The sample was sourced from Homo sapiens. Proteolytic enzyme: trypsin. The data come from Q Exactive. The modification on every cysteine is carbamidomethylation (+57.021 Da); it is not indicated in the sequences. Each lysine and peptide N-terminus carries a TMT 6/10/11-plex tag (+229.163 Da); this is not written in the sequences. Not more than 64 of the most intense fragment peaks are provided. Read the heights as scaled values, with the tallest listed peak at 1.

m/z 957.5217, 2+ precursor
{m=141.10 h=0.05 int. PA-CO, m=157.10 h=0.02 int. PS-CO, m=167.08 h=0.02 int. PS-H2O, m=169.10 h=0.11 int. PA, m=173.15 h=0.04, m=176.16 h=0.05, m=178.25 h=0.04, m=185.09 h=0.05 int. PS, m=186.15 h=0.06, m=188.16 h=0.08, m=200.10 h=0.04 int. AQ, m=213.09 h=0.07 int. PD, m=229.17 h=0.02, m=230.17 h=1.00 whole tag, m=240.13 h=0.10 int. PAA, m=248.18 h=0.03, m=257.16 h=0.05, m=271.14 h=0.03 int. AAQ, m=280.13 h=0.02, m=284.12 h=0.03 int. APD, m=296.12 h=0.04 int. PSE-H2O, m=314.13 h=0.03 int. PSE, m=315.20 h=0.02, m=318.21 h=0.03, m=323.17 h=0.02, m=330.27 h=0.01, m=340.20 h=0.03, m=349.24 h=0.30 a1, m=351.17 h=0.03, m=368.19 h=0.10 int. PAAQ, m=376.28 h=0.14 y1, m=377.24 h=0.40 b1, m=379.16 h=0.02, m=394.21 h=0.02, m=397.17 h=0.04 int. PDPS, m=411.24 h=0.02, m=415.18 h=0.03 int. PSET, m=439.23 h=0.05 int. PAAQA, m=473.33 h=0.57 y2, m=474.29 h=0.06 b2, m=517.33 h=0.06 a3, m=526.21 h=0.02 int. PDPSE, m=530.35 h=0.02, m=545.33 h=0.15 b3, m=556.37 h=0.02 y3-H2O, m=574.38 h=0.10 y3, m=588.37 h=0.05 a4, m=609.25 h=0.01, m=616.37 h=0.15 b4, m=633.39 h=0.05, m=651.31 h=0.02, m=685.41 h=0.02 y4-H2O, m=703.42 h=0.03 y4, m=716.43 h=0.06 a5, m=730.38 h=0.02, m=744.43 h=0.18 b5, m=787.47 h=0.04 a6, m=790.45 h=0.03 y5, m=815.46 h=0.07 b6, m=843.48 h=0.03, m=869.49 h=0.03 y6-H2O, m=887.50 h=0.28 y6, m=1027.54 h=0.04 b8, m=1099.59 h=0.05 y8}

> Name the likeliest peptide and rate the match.
FPAAQAPDPSETPK (99%)